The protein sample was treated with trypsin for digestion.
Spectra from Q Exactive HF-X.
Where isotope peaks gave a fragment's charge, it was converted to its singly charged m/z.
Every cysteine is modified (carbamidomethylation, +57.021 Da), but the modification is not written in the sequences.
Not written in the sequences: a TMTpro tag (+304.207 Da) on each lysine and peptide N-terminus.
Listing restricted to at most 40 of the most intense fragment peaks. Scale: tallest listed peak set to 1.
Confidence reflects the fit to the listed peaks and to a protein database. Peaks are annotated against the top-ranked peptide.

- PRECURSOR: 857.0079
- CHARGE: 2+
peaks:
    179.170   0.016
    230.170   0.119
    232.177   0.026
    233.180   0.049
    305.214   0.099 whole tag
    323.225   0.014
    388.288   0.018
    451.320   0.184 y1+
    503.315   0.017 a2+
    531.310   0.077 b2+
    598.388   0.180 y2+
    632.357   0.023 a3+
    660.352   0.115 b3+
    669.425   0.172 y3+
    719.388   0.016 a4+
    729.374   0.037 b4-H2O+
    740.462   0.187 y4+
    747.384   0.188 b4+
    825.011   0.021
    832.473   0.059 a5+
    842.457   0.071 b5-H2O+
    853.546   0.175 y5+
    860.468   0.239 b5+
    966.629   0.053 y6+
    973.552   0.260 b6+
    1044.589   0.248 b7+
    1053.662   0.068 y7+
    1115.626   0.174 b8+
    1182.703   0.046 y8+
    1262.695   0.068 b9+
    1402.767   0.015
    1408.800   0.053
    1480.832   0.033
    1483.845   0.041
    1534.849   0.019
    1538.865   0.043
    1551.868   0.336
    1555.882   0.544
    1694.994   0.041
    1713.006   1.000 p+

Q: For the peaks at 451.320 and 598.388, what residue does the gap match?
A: The distance between the peaks is 147.068, which fits the residue mass of phenylalanine (F), 147.068.

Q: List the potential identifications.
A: PEESILAAFK
Reliability: 99%

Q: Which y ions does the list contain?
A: y1, y2, y3, y4, y5, y6, y7 and y8.

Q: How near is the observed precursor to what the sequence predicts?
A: From the calculated m/z, 857.0076, an error of +0.4 ppm follows.

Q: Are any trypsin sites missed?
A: Missed sites: 0.